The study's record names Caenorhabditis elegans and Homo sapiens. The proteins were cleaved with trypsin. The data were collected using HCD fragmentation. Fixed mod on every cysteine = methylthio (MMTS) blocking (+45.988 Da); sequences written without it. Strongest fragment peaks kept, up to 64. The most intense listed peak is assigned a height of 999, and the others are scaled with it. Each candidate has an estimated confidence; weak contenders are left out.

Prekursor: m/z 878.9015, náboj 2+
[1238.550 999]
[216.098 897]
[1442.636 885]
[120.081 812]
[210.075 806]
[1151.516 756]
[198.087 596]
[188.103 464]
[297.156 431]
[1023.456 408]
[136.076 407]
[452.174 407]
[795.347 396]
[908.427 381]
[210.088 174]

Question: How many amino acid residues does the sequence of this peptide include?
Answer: 16 residues in total.

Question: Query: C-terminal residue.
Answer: R, that is, arginine.

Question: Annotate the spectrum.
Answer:
m/z 452.174: y3 +CQR
m/z 795.347: y6 +TEI
m/z 908.427: y7 +L
m/z 1023.456: y8 +D
m/z 1151.516: y10 +GA
m/z 1238.550: y11 +S
m/z 1442.636: y13 +GF
m/z 216.098: b2 +NT
m/z 198.087: b2-H2O
m/z 297.156: b3-H2O
m/z 188.103: a2
m/z 120.081: imm. F

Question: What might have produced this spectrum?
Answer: NTVGFSGADLTEICQR [99%]